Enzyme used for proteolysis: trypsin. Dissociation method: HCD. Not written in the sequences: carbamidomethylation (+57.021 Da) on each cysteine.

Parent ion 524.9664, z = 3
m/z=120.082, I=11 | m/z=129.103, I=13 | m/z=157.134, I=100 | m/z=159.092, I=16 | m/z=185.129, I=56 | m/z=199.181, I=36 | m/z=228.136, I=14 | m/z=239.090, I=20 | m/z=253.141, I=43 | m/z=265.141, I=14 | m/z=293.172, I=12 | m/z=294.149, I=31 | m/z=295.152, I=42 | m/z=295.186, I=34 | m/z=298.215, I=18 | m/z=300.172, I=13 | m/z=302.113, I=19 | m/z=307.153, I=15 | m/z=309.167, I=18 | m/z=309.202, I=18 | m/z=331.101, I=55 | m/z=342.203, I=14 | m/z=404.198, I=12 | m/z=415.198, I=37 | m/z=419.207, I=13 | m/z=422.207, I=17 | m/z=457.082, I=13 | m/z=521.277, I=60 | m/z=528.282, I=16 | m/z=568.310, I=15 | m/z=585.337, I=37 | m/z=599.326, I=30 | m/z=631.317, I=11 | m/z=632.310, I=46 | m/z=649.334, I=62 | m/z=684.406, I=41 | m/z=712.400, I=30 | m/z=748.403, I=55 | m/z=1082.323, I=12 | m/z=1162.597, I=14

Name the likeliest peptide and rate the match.
AILIDWLVQVQM[Oxidation]K
Match probability: 99%

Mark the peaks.
129.103 y1-H2O; 157.134 a2; 159.092 imm(W); 185.129 b2; 228.136 int VQ; 294.149 y2; 298.215 b3; 300.172 int WL; 302.113 int DW; 342.203 int LID; 404.198 y3-H2O; 415.198 int IDW; 422.207 y3; 521.277 y4; 528.282 int LIDW; 585.337 y5-CH4SO; 632.310 y5-NH3; 649.334 y5; 684.406 a6; 712.400 b6; 748.403 y6; 1162.597 y9

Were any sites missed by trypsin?
None were missed.

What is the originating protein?
G2/mitotic-specific cyclin-B1 (CCNB1, P14635), residues 203 to 215.

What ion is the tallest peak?
Assignment for m/z 157.134: a2, i.e. the first 2 residues (AI), charge 1+, minus CO.

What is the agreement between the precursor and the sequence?
Theoretical m/z = 524.9655, thus error = +1.8 ppm.